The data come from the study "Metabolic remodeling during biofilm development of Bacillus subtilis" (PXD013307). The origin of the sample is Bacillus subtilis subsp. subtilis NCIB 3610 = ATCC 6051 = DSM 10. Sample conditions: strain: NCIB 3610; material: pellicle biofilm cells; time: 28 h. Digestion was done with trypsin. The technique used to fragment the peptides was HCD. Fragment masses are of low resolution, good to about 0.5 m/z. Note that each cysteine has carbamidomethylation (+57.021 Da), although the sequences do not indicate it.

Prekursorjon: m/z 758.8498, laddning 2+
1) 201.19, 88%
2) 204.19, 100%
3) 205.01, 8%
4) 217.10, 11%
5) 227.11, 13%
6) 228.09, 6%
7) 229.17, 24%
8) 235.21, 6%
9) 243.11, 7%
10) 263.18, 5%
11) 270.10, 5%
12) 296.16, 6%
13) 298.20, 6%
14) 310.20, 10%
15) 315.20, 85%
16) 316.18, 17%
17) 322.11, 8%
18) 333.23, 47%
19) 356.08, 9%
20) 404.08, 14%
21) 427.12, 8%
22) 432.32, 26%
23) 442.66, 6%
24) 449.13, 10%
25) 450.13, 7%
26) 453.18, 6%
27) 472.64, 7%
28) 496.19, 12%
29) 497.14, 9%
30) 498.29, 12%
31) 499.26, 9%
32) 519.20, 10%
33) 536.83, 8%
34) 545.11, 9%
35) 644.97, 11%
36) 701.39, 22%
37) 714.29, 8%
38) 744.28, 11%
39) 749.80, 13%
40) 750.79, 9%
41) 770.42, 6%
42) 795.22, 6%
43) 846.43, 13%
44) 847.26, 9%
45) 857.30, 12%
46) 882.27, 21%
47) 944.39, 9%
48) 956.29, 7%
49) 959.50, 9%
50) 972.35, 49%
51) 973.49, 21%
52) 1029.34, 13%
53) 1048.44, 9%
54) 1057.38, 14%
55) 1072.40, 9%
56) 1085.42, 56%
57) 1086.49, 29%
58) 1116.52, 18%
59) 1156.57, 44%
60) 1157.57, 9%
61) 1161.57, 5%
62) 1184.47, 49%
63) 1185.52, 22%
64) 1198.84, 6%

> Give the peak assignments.
b(3)-H2O 296.16
y(3) 404.08
y(4) 519.20
parent-H2O 2+ 749.80
y(6) 795.22
y(7) 882.27
y(8) 1029.34
a(10) 1085.42
y(9) 1116.52

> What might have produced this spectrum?
EALSSFSFEDQTR, probability 0.99

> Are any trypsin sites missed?
None were missed.